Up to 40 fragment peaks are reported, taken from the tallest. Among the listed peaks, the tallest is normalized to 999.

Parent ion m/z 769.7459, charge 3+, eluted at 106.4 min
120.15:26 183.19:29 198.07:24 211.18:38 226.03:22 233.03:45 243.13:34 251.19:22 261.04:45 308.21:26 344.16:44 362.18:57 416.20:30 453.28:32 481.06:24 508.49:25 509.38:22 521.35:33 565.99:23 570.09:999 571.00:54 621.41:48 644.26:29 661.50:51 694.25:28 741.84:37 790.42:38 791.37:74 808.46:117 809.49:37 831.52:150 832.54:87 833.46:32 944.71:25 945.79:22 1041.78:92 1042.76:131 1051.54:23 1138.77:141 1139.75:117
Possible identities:
1. QNPTGYFPYTPPLPLLYGLR (prob. 0.90)
PTMs: none
Elemental formula: C112H163N25O28
Error: +2.6 ppm
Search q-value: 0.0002
Residues the ladder does not order: Q1-N2, P3-Y6, P8-T10, P14-L15, Y17-R20
Fragment matches:
- 508.49: y(4)
- 621.41: y(5)
- 831.52: y(7)
- 944.71: y(8)
- 1041.78: y(9)
- 521.35: y(9)++
- 1138.77: y(10)
- 570.09: y(10)++
- 243.13: b(2)
- 661.50: b(6)
- 808.46: b(7)
- 644.26: b(6)-NH3
- 790.42: b(7)-H2O
- 791.37: b(7)-NH3
- 1051.54: b(9)-NH3
- 120.15: F immonium
- 809.49: b(7) iso1
- 832.54: y(7) iso1
- 1139.75: y(10) iso1

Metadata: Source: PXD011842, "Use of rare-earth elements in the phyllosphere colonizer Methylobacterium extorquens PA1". Sample species: Methylorubrum extorquens PA1. Sample details: strain: PA1; material: bacterial cells. Enzyme used for proteolysis: trypsin. Mass spectrometer Orbitrap Fusion, fragmentation HCD. Low-resolution MS/MS; allow 0.5 m/z on fragment masses.